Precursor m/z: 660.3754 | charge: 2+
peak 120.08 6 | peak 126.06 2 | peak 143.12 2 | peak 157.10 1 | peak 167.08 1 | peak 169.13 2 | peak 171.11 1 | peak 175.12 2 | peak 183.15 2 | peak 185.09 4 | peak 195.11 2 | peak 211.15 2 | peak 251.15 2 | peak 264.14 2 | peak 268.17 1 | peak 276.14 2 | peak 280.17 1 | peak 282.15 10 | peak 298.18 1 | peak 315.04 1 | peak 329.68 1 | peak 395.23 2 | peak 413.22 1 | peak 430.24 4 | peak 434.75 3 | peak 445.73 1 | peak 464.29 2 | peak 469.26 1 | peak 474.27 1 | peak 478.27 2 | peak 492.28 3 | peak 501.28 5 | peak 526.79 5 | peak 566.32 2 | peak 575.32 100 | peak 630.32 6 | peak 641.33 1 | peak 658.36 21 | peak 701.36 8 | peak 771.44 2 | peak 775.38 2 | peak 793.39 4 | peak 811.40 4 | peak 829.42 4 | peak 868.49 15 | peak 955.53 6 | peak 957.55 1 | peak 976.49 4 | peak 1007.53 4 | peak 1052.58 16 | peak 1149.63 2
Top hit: GLPPSPIPSPTTR
How sure: 99%
Chemical formula: C59H98N16O18
Error: +8.9 ppm
Share of listed intensity explained: 77%
Cleavages seen: 8 of 12
Organism: Homo sapiens
Order not fixed by the main ion series: G1-L2, P8-S9, P10-T12
Identified fragments: a2 at 143.12, int. PS-CO at 157.10, int. PS-H2O at 167.08, b2 at 171.11, y1 at 175.12, int. LP-CO at 183.15, int. PS at 185.09, int. PP at 195.11, int. LP at 211.15, int. PPS-H2O at 264.14, b3 at 268.17, int. SPI-H2O at 280.17, int. PPS at 282.15, int. SPI at 298.18, y6^2+ at 329.68, int. LPPS at 395.23, y8^2+ at 434.75, y9-H2O^2+ at 469.26, y4 at 474.27, y9^2+ at 478.27, int. PPSPI at 492.28, y10^2+ at 526.79, y11-H2O^2+ at 566.32, y11^2+ at 575.32, y6-NH3 at 641.33, y6 at 658.36, y7 at 771.44, y8 at 868.49, y9 at 955.53, y10 at 1052.58, y11 at 1149.63

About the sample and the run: The sample was sourced from Homo sapiens. Fragmentation was carried out by HCD.